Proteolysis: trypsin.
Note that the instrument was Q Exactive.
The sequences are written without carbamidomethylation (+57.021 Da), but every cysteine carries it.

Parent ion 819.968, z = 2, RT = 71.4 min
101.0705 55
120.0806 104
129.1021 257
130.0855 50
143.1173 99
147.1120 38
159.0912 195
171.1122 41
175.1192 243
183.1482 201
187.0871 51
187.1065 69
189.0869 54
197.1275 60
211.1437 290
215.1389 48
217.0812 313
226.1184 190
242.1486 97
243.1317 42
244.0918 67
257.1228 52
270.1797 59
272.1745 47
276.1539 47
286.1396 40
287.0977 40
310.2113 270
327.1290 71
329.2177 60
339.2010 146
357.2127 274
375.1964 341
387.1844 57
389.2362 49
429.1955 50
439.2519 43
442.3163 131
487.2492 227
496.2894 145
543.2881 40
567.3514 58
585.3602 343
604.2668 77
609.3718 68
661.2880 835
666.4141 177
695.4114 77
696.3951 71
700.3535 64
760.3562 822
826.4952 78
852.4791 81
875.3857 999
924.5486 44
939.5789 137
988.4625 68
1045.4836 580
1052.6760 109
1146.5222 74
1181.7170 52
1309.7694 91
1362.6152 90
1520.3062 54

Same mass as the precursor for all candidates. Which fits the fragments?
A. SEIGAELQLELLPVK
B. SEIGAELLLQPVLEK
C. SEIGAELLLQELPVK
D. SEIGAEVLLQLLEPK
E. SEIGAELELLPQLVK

Choose B, SEIGAELLLQPVLEK.

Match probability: 99%
Fragment matches: 585.3602 y(5), 217.0812 b(2), 129.1021 y(1)-H2O, 939.5789 y(8), 1052.6760 y(9), 1309.7694 y(12), 826.4952 y(7), 695.4114 y(6)-H2O, 696.3951 y(6)-NH3, 700.3535 b(7), 567.3514 y(5)-H2O, 387.1844 b(4), 101.0705 imm. Q, 189.0869 a(2), 1181.7170 y(10), 130.0855 y(1)-NH3, 389.2362 y(3), 276.1539 y(2), 147.1120 y(1)
Looks chimeric with: DKIPIVWLQDTTGIDVGNDAER (3+), giving 175.1192 y(1), 357.2127 b(3), 375.1964 y(3), 604.2668 y(5), 661.2880 y(6), 666.4141 b(6), 760.3562 y(7), 875.3857 y(8), 988.4625 y(9), 1045.4836 y(10), 1362.6152 y(13)